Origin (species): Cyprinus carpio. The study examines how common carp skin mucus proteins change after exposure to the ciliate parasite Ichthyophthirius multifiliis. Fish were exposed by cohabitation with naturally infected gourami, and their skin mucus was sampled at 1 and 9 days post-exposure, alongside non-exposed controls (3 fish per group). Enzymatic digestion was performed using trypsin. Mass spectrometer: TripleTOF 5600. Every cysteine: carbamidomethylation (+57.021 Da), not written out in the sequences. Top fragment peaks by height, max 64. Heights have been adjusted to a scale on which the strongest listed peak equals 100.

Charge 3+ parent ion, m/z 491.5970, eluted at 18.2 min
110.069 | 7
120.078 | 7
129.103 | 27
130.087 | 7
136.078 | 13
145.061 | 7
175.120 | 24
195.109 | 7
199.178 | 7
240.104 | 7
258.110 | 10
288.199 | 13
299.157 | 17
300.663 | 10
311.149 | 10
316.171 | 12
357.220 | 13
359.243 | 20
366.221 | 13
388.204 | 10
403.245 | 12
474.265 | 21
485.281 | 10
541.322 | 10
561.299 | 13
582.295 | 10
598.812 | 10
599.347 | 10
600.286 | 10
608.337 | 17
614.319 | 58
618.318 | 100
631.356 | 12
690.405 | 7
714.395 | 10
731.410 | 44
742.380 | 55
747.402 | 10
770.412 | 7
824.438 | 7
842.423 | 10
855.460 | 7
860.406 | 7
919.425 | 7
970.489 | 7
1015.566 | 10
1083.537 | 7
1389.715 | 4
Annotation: 175.120 = y1 +R, 359.243 = y3 +IA, 474.265 = y4 +D, 561.299 = y5 +S, 618.318 = y6 +G, 731.410 = y7 +L, 357.220 = b3 +LRS, 485.281 = b4 +Q, 614.319 = b5 +E, 742.380 = b6 +Q, 855.460 = b7 +L, 300.663 = y6-H2O(2+), 842.423 = y8-NH3, 970.489 = y9-H2O, 299.157 = b5-NH3(2+), 145.061 = internal-GS
Interpretation: LRSQEQLGSDIAR (prob. 0.99)
Modified residues: none
Theoretical neutral mass: 1471.7743 Da
Precursor error: -3.5 ppm
Backbone bonds with an ion: 9 of 12
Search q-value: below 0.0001
Measured neutral mass: 1471.769 Da
Stretches of unproven order: L1-S3, I11-A12